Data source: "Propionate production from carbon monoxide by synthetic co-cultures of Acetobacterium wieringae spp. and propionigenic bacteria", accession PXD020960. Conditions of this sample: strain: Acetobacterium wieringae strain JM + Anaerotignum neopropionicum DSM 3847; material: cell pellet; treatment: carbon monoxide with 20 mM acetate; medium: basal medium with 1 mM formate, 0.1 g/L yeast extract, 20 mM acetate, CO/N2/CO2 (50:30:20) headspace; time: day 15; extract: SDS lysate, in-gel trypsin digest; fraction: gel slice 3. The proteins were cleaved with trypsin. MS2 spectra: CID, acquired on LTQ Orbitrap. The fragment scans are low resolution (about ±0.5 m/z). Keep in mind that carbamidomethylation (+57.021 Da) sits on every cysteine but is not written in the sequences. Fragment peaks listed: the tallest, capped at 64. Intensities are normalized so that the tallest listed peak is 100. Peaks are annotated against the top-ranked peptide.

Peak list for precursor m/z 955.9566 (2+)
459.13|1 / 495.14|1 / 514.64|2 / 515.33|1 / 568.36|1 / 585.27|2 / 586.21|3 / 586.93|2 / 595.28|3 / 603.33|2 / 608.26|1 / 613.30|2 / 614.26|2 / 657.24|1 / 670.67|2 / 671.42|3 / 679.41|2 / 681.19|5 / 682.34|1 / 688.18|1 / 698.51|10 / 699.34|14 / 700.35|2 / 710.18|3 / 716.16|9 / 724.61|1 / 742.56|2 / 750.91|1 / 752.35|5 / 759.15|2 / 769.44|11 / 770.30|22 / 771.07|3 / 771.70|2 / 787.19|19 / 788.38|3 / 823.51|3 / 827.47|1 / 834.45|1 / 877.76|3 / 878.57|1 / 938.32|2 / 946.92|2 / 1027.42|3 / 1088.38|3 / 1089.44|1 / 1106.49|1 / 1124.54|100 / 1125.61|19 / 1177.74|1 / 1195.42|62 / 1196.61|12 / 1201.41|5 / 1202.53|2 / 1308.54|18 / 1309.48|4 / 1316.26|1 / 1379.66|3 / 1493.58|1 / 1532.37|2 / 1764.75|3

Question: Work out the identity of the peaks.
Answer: {"595.28": "y5", "710.18": "y6 +D", "823.51": "y7 +I", "1027.42": "y9 +GF", "1124.54": "y10 +P", "1195.42": "y11 +A", "1308.54": "y12 +I", "1379.66": "y13 +A", "877.76": "y16(2+) +TCN", "716.16": "b7", "787.19": "b8 +A", "1088.38": "b11 +PGF", "1201.41": "b12 +I", "1532.37": "b15 +DTD", "1764.75": "b17 +MT", "681.19": "y13-H2O(2+)", "586.21": "b6-NH3", "698.51": "b7-H2O", "699.34": "b7-NH3", "769.44": "b8-H2O", "770.30": "b8-NH3", "700.35": "b7-NH3 13C", "788.38": "b8 13C", "1089.44": "b11 13C", "1125.61": "y10 13C", "1196.61": "y11 13C", "1202.53": "b12 13C", "1309.48": "y12 13C"}

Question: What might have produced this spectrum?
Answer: GVTCNAIAPGFIDTDMTK
Assignment confidence: firm, 99%

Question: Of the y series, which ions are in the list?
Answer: y5, y6, y7, y9, y10, y11, y12, y13 and y16.

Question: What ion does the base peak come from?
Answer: m/z 1124.54 = y10; the last 10 residues (PGFIDTDMTK), charge 1+.